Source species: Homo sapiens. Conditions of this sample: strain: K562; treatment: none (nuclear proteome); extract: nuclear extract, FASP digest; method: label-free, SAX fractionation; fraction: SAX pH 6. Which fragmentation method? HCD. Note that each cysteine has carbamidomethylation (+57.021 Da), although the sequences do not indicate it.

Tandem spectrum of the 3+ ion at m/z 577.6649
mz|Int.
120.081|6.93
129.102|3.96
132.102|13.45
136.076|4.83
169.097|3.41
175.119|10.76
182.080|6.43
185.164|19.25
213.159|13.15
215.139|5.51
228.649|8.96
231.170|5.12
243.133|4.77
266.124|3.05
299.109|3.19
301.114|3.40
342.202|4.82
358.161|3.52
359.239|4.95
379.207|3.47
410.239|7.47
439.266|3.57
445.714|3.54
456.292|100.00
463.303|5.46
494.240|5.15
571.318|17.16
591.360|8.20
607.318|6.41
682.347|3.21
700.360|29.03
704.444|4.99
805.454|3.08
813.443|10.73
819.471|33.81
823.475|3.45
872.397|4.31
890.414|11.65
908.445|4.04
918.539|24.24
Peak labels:
| m/z | ion |
|---|---|
| 175.119 | y(1) +R |
| 359.239 | y(3) +AI |
| 456.292 | y(4) +P |
| 228.649 | y(4)²⁺ |
| 571.318 | y(5) +D |
| 700.360 | y(6) +E |
| 813.443 | y(7) +L |
| 213.159 | b(2) +VL |
| 463.303 | b(4) +LH |
| 591.360 | b(5) +Q |
| 704.444 | b(6) +I |
| 819.471 | b(7) +D |
| 410.239 | b(7)²⁺ |
| 918.539 | b(8) +V |
| 439.266 | y(4)-NH3 |
| 682.347 | y(6)-H2O |
| 185.164 | a(2) |
| 169.097 | internal PA |
| 215.139 | internal LE-CO |
| 243.133 | internal LE |
| 266.124 | internal HQ |
| 342.202 | internal VLE |
| 358.161 | internal LED |
| 379.207 | internal LHQ |
What it could be: {"VLLHQIDVLEDPAIR": "99%"}
PTMs: none
Molecular formula: C78H131N21O23
Monoisotopic mass: 1729.9727 Da
Precursor mass error: +0.1 ppm
Share of listed intensity explained: 79%
Species: Homo sapiens
Neutral mass: 1729.973 Da